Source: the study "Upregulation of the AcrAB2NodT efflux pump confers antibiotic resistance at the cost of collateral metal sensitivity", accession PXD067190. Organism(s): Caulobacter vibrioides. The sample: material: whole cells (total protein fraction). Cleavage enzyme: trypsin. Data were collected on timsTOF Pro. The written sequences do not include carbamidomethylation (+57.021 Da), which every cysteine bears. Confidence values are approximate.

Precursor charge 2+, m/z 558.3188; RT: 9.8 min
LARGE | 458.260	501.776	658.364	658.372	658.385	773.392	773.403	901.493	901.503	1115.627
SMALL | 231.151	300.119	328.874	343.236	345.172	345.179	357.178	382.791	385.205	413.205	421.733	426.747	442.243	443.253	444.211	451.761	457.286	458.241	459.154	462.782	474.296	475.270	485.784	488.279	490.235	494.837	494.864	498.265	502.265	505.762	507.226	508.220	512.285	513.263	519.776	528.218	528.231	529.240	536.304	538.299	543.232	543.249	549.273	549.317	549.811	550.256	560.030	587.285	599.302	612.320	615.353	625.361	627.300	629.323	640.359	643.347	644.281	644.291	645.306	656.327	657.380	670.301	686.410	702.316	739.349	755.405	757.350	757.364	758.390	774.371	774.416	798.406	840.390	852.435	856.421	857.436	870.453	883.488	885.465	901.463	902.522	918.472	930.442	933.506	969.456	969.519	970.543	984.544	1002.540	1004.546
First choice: ITKDPSDIVK
Certainty: 99%
Chemical formula: C49H86N12O17
Error: -0.3 ppm
Backbone bonds with an ion: 8 of 9
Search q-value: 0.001
Observed mass: 1114.623 Da
Termini: one end was not made by the enzyme
Identified fragments: 474.296 = y(4), 658.372 = y(6) +PS, 773.403 = y(7) +D, 901.503 = y(8) +K, 1002.540 = y(9) +T, 501.776 = y(9)(2+), 343.236 = b(3) +ITK, 458.260 = b(4) +D, 757.364 = b(7) +PSD, 870.453 = b(8) +I, 969.519 = b(9) +V, 640.359 = y(6)-H2O, 755.405 = y(7)-H2O, 883.488 = y(8)-H2O, 442.243 = y(8)-H2O(2+), 984.544 = y(9)-H2O, 739.349 = b(7)-H2O, 852.435 = b(8)-H2O, 549.317 = p-H2O(2+), 549.811 = p-NH3(2+), 1115.627 = p, 300.119 = internal DPS, 413.205 = internal PSDI